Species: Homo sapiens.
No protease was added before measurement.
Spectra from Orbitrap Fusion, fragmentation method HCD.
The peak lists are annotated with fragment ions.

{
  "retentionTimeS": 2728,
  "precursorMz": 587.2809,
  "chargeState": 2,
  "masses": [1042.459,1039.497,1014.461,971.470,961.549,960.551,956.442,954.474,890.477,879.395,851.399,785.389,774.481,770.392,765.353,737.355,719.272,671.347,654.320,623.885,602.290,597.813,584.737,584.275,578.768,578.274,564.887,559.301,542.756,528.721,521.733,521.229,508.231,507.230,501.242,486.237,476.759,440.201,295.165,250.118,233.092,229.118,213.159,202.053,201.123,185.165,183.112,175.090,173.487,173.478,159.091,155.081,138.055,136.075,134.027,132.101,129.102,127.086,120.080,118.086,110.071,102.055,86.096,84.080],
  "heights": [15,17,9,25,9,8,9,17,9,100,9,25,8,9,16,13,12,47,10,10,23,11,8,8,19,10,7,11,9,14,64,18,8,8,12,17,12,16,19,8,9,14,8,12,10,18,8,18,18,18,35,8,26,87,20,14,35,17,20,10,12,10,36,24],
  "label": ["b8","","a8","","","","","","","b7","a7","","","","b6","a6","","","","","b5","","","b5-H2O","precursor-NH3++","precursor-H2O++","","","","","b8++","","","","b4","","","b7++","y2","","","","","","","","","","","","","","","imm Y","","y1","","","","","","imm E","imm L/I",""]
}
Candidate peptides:
1. RQSETYNYL - highly likely
Mods: none; Precursor error: +0.9 ppm; Bond coverage: 5 of 8; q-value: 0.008; Source protein: Phosphorylated adapter RNA export protein (PHAX, Q9H814); Residues: 147-155; Neutral mass: 1172.547 Da